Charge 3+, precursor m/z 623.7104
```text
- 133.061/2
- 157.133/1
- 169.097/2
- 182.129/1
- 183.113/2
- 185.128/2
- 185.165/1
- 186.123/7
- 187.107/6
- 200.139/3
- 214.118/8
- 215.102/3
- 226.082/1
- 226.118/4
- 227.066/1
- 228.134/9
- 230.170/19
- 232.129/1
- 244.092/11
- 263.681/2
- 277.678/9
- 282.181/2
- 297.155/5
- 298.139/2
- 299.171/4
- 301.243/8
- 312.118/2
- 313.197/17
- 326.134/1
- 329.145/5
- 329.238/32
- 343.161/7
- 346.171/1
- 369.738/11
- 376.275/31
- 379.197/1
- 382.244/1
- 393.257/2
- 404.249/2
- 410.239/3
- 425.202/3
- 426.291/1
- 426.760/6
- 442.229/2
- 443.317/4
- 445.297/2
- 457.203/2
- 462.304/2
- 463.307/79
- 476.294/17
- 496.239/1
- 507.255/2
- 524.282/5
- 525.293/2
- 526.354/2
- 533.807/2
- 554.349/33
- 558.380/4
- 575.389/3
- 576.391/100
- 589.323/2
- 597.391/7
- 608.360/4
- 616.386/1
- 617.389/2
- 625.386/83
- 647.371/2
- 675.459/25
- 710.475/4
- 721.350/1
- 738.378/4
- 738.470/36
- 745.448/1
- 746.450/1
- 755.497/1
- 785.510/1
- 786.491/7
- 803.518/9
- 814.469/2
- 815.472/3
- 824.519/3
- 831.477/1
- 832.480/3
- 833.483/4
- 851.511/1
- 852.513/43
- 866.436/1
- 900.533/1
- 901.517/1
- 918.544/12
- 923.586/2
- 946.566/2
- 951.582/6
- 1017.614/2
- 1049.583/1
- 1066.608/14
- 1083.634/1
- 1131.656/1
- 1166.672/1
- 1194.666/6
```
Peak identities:
mz,ion
376.28,y1+
463.31,y2+
576.39,y3+
675.46,y4+
803.52,y5+
918.54,y6+
1017.61,y7+
1131.66,y8+
329.24,b1+
426.29,b2+
554.35,b3+
625.39,b4+
738.47,b5+
852.51,b6+
951.58,b7+
1066.61,b8+
1194.67,b9+
445.30,y2-H2O+
558.38,y3-H2O+
785.51,y5-H2O+
786.49,y5-NH3+
393.26,y5-H2O++
900.53,y6-H2O+
901.52,y6-NH3+
608.36,b4-NH3+
1049.58,b8-NH3+
301.24,a1+
526.35,a3+
597.39,a4+
710.48,a5+
824.52,a6+
923.59,a7+
1166.67,a9+
157.13,int AL-CO
185.13,int AL
186.12,int NV-CO
187.11,int VD-CO
200.14,int LN-CO
214.12,int NV
215.10,int VD
226.12,int PQ
228.13,int LN
244.09,int DQ
297.16,int PQA
299.17,int ALN
329.15,int NVD
343.16,int VDQ
410.24,int PQAL
442.23,int LNVD
457.20,int NVDQ
524.28,int PQALN
230.17,tag ion
Match: (tmt)-VPQALNVDQVLSK(tmt), secure
Modified residues: a TMT 6/10/11-plex tag on the N-terminus and a TMT 6/10/11-plex tag on K13 | Mass error: -2.3 ppm | Intensity explained: 83% | Organism: Drosophila melanogaster | Observed mass: 1868.109 Da

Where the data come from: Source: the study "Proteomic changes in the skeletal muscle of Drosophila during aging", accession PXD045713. Source species: Drosophila melanogaster. Recorded for this sample: run type: fraction series; strain: w1118; material: thorax (skeletal muscle), male; mixed conditions: age 1 week and 8 weeks; fraction: 2. Proteins were cut into peptides with trypsin. Acquisition details: instrument Orbitrap Fusion, fragmentation HCD.